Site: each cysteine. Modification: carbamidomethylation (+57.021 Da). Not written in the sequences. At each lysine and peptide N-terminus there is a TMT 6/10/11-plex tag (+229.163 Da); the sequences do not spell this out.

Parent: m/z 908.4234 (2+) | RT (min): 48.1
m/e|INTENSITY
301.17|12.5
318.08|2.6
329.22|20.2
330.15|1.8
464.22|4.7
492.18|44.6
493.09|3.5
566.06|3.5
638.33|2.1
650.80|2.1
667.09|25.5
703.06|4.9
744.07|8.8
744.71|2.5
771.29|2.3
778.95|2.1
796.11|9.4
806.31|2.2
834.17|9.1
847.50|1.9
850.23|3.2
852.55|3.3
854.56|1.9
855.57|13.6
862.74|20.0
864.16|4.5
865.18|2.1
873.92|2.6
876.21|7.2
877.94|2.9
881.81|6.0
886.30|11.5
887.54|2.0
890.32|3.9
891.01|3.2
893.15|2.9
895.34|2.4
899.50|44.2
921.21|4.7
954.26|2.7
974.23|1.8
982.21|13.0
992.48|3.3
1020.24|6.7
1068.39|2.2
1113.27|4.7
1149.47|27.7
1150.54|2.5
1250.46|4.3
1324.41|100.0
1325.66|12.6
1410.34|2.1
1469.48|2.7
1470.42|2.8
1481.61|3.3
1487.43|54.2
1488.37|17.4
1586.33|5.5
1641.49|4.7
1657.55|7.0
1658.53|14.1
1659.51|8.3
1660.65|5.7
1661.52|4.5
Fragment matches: 566.06 is y4, 667.09 is y5 +T, 796.11 is y6 +E, 895.34 is y7 +V, 982.21 is y8 +S, 1113.27 is y9 +M, 1324.41 is y11 +PN, 1487.43 is y12 +Y, 744.07 is y12 2+, 329.22 is b1 +V, 492.18 is b2 +Y, 834.17 is b5 +PNM, 921.21 is b6 +S, 1020.24 is b7 +V, 1149.47 is b8 +E, 1250.46 is b9 +T, 1481.61 is b11 +CA, 1641.49 is b12 +C, 1469.48 is y12-H2O, 1470.42 is y12-NH3, 301.17 is a1, 464.22 is a2, 806.31 is a5, 899.50 is precursor-H2O 2+, 493.09 is b2 M+1, 1150.54 is b8 M+1, 1488.37 is y12 M+1
Call: VYPNMSVETCACR 0.99
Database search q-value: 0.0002; Protein: Growth/differentiation factor 10 (Gdf10, P97737); Protein's organism: Mus musculus; Observed mass: 1814.832 Da; Order taken from the database: P3-N4, C10-A11

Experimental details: Sample: Mus musculus. Protease for the digest: trypsin. Fragmented using CID. Fragments were measured at unit resolution, so match them within 0.5 m/z.